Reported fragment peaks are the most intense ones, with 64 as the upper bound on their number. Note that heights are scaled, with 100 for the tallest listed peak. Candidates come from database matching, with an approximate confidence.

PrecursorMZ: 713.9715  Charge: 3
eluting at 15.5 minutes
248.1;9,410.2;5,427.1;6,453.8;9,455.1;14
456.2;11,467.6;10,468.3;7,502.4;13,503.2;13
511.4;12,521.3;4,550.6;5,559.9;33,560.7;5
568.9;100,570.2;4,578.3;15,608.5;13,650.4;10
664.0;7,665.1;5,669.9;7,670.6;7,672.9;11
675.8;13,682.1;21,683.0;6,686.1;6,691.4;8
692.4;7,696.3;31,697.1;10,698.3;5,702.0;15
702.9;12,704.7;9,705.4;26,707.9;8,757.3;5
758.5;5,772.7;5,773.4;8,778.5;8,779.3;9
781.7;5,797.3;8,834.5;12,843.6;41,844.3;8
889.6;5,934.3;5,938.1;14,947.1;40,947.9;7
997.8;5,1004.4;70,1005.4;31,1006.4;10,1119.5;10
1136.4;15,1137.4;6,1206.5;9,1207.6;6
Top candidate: DSDHPSSAHSDPESLGGTDTK
Match confidence: very high, 99%
Other possibilities: none in contention
Modifications: none | Cleavages seen: 11 of 20 | Order taken from the database: S2-H4, P5-A8, P12-E13, G17-D19, T20-K21
Fragment annotation: 248.1 is y2 | 521.3 is y5 | 578.3 is y6 | 691.4 is y7 | 778.5 is y8 | 1004.4 is y10 | 1119.5 is y11 | 1206.5 is y12 | 843.6 is y17(2+) | 675.8 is y20(3+) | 455.1 is b4 | 797.3 is b8 | 934.3 is b9 | 467.6 is b9(2+) | 511.4 is b10(2+) | 1136.4 is b11 | 568.9 is b11(2+) | 682.1 is b13(2+) | 947.1 is b19(2+) | 834.5 is y17-H2O(2+) | 779.3 is b8-H2O | 938.1 is b19-H2O(2+) | 427.1 is a4 | 502.4 is b10-H2O(2+) or y10(2+) | 608.5 is y18(3+) or b12-H2O(2+) | 1005.4 is y10+i | 1137.4 is b11+i | 1207.6 is y12+i

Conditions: Sample conditions: run type: standard; material: synthetic tryptic peptide pool. Mass spectrometer Orbitrap Fusion ETD, fragmentation CID. Low-resolution MS/MS; allow 0.5 m/z on fragment masses. The sample consists of synthetic peptides.